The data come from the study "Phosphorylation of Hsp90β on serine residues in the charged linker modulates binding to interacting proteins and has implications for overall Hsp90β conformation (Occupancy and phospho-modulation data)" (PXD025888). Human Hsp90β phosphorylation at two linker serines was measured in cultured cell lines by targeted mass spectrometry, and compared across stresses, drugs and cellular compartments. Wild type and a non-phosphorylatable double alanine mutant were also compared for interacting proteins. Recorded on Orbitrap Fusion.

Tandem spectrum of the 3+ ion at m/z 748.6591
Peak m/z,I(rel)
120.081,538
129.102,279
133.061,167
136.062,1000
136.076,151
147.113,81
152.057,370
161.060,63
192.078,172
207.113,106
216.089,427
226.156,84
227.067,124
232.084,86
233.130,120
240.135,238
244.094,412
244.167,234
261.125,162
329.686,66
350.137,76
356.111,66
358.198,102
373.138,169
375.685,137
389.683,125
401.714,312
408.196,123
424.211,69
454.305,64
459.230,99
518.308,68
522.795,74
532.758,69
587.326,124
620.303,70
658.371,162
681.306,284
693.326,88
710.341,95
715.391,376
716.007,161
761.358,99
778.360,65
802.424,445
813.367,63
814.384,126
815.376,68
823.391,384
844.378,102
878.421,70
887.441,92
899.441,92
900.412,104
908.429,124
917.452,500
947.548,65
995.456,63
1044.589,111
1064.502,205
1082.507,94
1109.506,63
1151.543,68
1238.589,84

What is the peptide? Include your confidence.
#1 DQEKPYFSSFDSGAS(+79.97)TNRK - 90%
#2 DQEKPYFSSFDSGAST(+79.97)NRK - 5%

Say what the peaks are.
ion	m/z
imm(F)	120.081
y9-H3PO4	917.452
y8-H3PO4	802.424
b2	244.094
y15-H3PO4^2	823.391
y7-H3PO4	715.391
y8-H3PO4^2	401.714
y1-H2O	129.102
b9-H2O	1064.502
b3	373.138
int PY	261.125
y6-H3PO4	658.371
precursor-H3PO4^3	716.007
imm(Y)	136.076
y5-H3PO4	587.326
b7	908.429
b2-NH3	227.067
int PYF	408.196
int PY-CO	233.130
y8	900.412
y7-H3PO4^2	358.198
y9-H3PO4^2	459.230
b6	761.358
b9	1082.507
y16-H3PO4^2	887.441
y13-H3PO4^2	693.326
y12-H3PO4	1238.589
int KP	226.156
y1	147.113
int SFD	350.137
b9-H2O^2	532.758
y11-H3PO4	1151.543
y4	518.308
b3-NH3	356.111
y6-H3PO4^2	329.686
b8	995.456
y7	813.367